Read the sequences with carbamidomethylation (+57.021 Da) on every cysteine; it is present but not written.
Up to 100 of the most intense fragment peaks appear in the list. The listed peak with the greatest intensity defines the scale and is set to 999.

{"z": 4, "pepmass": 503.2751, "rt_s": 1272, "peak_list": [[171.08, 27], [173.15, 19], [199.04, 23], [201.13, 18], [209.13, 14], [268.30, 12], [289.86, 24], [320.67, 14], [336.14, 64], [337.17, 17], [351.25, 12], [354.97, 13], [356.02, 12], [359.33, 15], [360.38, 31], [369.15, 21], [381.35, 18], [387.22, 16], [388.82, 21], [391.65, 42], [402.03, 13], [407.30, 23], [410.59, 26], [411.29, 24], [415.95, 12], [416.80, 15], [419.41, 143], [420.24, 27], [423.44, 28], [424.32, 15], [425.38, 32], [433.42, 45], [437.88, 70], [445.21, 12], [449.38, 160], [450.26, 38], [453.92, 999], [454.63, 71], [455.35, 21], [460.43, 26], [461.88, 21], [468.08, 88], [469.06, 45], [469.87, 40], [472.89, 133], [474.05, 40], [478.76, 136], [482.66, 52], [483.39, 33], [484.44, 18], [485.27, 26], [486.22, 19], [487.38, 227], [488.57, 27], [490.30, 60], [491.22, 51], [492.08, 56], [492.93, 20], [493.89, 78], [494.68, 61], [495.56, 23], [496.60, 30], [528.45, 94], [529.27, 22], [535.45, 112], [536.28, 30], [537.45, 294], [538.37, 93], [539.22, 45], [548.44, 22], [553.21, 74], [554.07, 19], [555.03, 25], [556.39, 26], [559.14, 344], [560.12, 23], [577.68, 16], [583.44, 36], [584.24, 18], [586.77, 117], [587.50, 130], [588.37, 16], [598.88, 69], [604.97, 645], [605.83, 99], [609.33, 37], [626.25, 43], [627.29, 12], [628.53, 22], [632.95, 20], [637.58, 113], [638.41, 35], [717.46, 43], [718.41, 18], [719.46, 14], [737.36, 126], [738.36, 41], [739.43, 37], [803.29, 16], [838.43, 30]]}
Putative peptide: VVHASDKTVEVKPGM[Oxidation]K[Acetyl]AR
P(correct): 85%
Close rivals: VVHASDKTVEVK[Acetyl]PGM[Oxidation]KAR, probability 5%
PTMs: oxidation on M15 and acetylation on K16
Molecular formula: C86H148N26O27S
Calculated mass: 2009.0728 Da
Explained intensity: 37%
Backbone bonds with an ion: 9 of 17
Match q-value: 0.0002
Protein: Histone acetyltransferase p300 (EP300, Q09472)
Fragment ions (top candidate): y16^3 at 604.97, y15^3 at 559.14, y9^2 at 537.45, y8^2 at 472.89, b7 at 737.36, y10^2 at 586.77, y11^2 at 637.58, y14^3 at 535.45, y9-H2O^2 at 528.45, y12^3 at 468.08, b3 at 336.14, y6 at 717.46, b7+i at 738.36, b6 at 609.33, b8 at 838.43, a2 at 171.08, b2 at 199.04, b4 at 407.30, y6+i at 718.41

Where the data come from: The proteins underwent trypsin digestion. Instrument = LTQ Orbitrap Elite; fragmentation = CID. Expect fragment mass errors of up to 0.5 m/z.